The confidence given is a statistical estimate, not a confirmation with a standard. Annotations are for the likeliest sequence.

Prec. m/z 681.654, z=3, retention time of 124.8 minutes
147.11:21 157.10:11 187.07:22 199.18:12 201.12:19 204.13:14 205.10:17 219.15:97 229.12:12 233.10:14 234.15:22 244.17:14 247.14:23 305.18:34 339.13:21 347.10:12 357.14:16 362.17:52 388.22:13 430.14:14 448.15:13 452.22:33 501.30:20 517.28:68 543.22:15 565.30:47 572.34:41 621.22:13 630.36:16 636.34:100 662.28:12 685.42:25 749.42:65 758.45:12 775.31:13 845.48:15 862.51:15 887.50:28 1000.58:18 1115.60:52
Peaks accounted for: 147.11 (y1), 204.13 (y2), 305.18 (y3), 452.22 (y4), 565.30 (y5), 636.34 (y6), 749.42 (y7), 862.51 (y8), 187.07 (b2), 347.10 (b3), 448.15 (b4), 662.28 (b6), 388.22 (y4-CH4SO), 501.30 (y5-CH4SO), 572.34 (y6-CH4SO), 685.42 (y7-CH4SO), 845.48 (y8-NH3), 430.14 (b4-H2O), 543.22 (b5-H2O), 775.31 (b7-H2O), 201.12 (DL-CO internal), 205.10 (TM-CO internal), 229.12 (DL internal), 233.10 (TM internal)
Proposed sequence: ADC[Carbamidomethyl]TITMADSDLLALM[Oxidation]TGK (prob. 0.99)
Modified residues: carbamidomethylation on C3 and oxidation on M16
Chemical formula: C83H143N21O32S3
Calculated mass: 2041.9370 Da
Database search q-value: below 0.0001
Residues the ladder does not order: A1-D2, I5-T6, M7-D11

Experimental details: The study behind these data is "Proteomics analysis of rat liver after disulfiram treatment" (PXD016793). In terms of species, the sample is from Rattus norvegicus. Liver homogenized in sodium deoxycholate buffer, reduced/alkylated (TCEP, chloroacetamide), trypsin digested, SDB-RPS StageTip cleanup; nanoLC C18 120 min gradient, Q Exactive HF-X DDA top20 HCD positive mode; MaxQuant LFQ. Conditions of this sample: strain: Sprague-Dawley; material: liver; treatment: disulfiram; dose: 100 mg/kg body weight; medium: standard diet; time: 12 weeks. Peptides were produced with trypsin as the protease. Fragmentation: HCD.